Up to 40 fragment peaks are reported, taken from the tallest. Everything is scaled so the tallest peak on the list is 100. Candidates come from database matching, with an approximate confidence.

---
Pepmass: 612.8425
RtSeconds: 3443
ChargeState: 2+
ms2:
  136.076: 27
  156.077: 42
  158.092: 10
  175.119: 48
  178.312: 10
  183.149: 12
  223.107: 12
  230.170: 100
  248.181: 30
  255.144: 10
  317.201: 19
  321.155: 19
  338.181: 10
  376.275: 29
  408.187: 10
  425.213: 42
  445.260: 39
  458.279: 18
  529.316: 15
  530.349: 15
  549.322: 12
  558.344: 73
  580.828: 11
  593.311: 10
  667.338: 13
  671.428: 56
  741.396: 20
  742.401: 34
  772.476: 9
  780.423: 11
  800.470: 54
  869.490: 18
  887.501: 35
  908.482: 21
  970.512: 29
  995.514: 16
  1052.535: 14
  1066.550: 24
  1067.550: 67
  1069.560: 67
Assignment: [+229.1629]-SQLLESYR 99%
Formula: C51[13C]4H90N13[15N]O17; Mass error: -0.7 ppm; Bond coverage: 7 of 7; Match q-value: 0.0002; Species: Mus musculus; Residues whose order the peaks leave open: none
Marked peaks: 136.076 = Y immonium, 158.092 = y1-NH3, 175.119 = y1, 230.170 = cleaved tag, 317.201 = b1, 321.155 = y2-NH3, 338.181 = y2, 408.187 = y3-NH3, 425.213 = y3, 445.260 = b2, 530.349 = a3, 558.344 = b3, 667.338 = y5, 671.428 = b4, 772.476 = a5, 780.423 = y6, 800.470 = b5, 869.490 = b6-H2O, 887.501 = b6, 908.482 = y7

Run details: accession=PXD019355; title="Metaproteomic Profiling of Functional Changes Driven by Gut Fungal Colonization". Sample organism: Mus musculus. Enzyme: trypsin. Fragmentation: HCD; instrument: Orbitrap Fusion Lumos.